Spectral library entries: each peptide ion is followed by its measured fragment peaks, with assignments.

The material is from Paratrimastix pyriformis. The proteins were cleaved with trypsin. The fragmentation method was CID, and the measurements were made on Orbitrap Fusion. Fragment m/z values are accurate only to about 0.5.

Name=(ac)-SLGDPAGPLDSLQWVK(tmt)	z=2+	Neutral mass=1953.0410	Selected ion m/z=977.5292
# m/e	int	annotation
286.16	2
376.22	33	y1
377.24	11	y1 13C
378.75	2
397.09	2	b4-H2O
415.29	3	b4
475.33	15	y2
476.38	2	y2 13C
512.21	3	b5
551.29	4
552.21	2
565.22	2
570.75	2
583.21	8	b6
584.19	3	b6 13C
604.57	2
640.33	6	b7
641.24	4
658.32	2
661.35	15	y3
662.36	8	y3 13C
677.59	2
679.89	2
686.82	3
761.61	4
762.26	6
765.88	2
770.31	33	y12++
770.99	100
772.76	4
782.30	2
789.36	9	y4
790.50	6	y4 13C
802.36	2
823.41	2
827.89	6
828.51	7
832.37	2
837.39	2
848.16	2
850.43	5	b9
851.49	3	b9 13C
856.84	19	y14++
858.13	3
879.53	2
902.49	2	y5
903.37	6
904.62	4
910.13	2
913.33	28	y15++
914.16	7
915.55	5
939.63	2
944.39	2
956.66	3
959.48	2
960.13	2
961.00	3
965.34	2
968.91	5
989.62	6	y6
990.77	5
1017.53	2
1052.38	4	b11
1053.05	2
1053.83	2
1066.95	2
1069.76	2
1074.70	2
1085.69	2
1088.96	2
1104.64	5	y7
1105.76	6
1136.55	2
1147.56	2	b12-H2O
1148.64	2
1165.77	4	b12
1166.91	2	b12 13C
1179.47	2
1293.84	2	b13
1294.95	4
1296.85	2	y9-H2O
1298.04	2	y9-H2O 13C
1314.93	8	y9
1316.02	17
1371.88	14	y10
1372.89	23
1375.10	2
1443.22	2
1443.89	2
1462.67	2	b14-NH3
1479.83	7	b14
1480.88	14
1539.98	2
1540.95	4
1561.91	3	b15-NH3
1562.79	2	b15-NH3 13C
1578.87	8	b15
1579.94	30
1581.05	2
Match probability: 0.99

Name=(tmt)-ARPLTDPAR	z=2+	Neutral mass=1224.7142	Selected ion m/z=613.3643
# m/e	int	annotation
175.23	2	y1
325.26	4	y3-H2O
326.11	2
343.26	68	y3
344.24	4
442.26	3	b6++
457.44	2
534.99	2
535.63	2
549.22	1
559.14	1
580.78	1
581.59	1
583.36	3
592.31	1
604.73	13	p-H2O++
605.61	1
677.39	1
769.35	2	y7
785.47	1
866.58	3	b6-NH3
882.80	3
883.56	100	b6
884.74	6	b6 13C
886.14	1
1051.71	3	b8
1069.80	1
Match probability: 0.98

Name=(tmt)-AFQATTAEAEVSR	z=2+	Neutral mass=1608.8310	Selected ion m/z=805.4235
# m/e	int	annotation
230.35	4
273.20	6	a1
301.30	13	b1
302.39	3
361.30	14	y3
407.24	6
416.29	5
420.26	7	a2
444.29	3
448.29	16	b2
449.06	2
451.71	8
460.72	3
490.27	3	y4
525.25	8
543.09	5
548.32	6	a3
561.27	29	y5
576.36	25	b3
594.26	3
619.24	4
647.26	19
648.57	3
672.14	2
690.22	4
703.95	3
720.37	3
725.29	3
730.08	3
734.45	2
738.30	3
739.48	2
741.32	4
742.21	7
748.49	18	b5
749.36	3	b5 13C
750.45	3
751.73	5
752.96	3
757.24	3
761.44	14	y7
763.74	3
764.82	6
765.90	4
770.16	3
773.15	100
774.69	4
775.54	4
782.48	2
783.43	22
784.20	4
785.37	4
787.55	11
789.22	3
793.36	4
796.45	56	p-H2O++
797.34	9
814.02	3
814.71	4
815.35	5
821.36	3
831.36	5
849.49	11	b6
862.48	11	y8
902.58	4	b7-H2O
920.56	10	b7
927.16	4
963.63	18	y9
1002.43	3
1003.49	4
1004.67	3
1016.42	3
1021.67	4	a8
1034.58	20	y10
1035.26	2
1036.04	3
1049.65	32	b8
1050.39	5
1120.59	5	b9
1121.73	3	b9 13C
1144.69	4	y11-H2O
1145.63	5	y11-NH3
1162.73	23	y11
1221.94	3
1249.80	27	b10
1251.13	2
1292.13	2
1309.76	36	y12
1310.80	4	y12 13C
1348.78	7	b11
1380.81	7
1382.02	3
1435.82	4	b12
1437.95	3
1451.89	7
1452.88	9
1453.93	5
1454.92	17
1455.86	14
1457.87	2
Match probability: 0.99

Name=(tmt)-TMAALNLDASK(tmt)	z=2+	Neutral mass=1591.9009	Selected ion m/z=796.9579
# m/e	int	annotation
230.28	6
287.29	3
303.25	3	a1
313.33	3
331.29	13	b1
376.31	13	y1
377.20	2	y1 13C
418.34	2
434.26	4	a2
444.27	3	b2-H2O
445.21	1	b2-H2O 13C
462.22	21	b2
463.30	16
505.29	5	a3
516.38	3
533.34	36	b3
534.33	100	y3
535.38	7	y3 13C
576.35	4	a4
603.29	1
604.32	45	b4
605.46	3	b4 13C
631.37	1
648.33	1
649.39	26	y4
650.43	2	y4 13C
689.41	3	a5
717.46	37	b5
718.63	8	b5 13C
734.18	1
744.43	1
762.46	19	y5
764.04	2
766.06	2
770.74	1
772.99	2
773.78	2
774.82	11
779.25	13
781.80	2
788.22	58	p-H2O++
803.45	2
831.62	28	b6
842.40	1
859.45	4	y6-NH3
875.83	3
876.64	40	y6
887.45	1
916.55	2
944.62	20	b7
988.88	1
989.72	30	y7
991.16	2
1000.58	1
1015.67	1
1041.68	2
1042.64	6
1058.86	3
1059.65	81	b8
1060.72	45	y8
1062.30	1
1063.26	1
1113.69	1
1130.70	11	b9
1131.86	28	y9
1199.69	1
1217.78	8	b10
1218.78	2	b10 13C
1235.76	5
1262.93	23	y10
1345.85	1
1364.07	13
1399.88	4
1400.85	1
1416.89	2
1417.86	6
1418.86	3
1434.93	30
1435.93	42
1436.95	5
1438.97	2
Match probability: 0.99

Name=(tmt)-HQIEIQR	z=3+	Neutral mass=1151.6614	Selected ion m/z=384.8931
# m/e	int	annotation
170.20	2
175.29	2
184.25	1
192.75	2
196.25	2
197.28	1
230.32	1
234.28	2
248.29	14	b2++
274.96	3
282.38	4
290.86	16
296.37	3
303.23	5	y2
304.86	9	b3++
308.74	3
325.99	1
330.04	5
339.43	1
343.47	4
353.38	1
355.36	1
357.82	1
360.43	2
362.10	2
364.46	15
366.59	1
367.40	13	b1
368.16	1
368.94	100	b4++
373.50	3
375.24	3
376.12	3
379.25	15	p-H2O+++
393.86	2
411.79	6
416.34	9	y3
417.45	1	y3 13C
425.89	1
443.93	10
450.27	6
462.41	4
485.55	1
494.33	7
495.29	9	b2
527.28	1
545.32	22	y4
546.44	3	y4 13C
549.45	7
650.37	2
658.48	5	y5
Match probability: 0.95

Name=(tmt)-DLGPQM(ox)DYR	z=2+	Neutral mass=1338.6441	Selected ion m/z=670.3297
# m/e	int	annotation
272.26	1
321.13	1
338.25	24	y2
345.25	4	b1
430.28	1
458.31	1
515.25	2
552.03	1
603.42	1
604.29	5
607.15	1
630.35	1
637.49	2
638.29	100
639.25	9
643.52	1
648.93	2
652.54	2
654.41	3
658.19	1
661.39	11	p-H2O++
869.21	2
893.21	1
937.83	1
938.52	11
991.51	1
992.48	2
995.59	2	y8
1002.62	21	b7
1120.64	3
1181.58	1
1194.58	1
Match probability: 0.98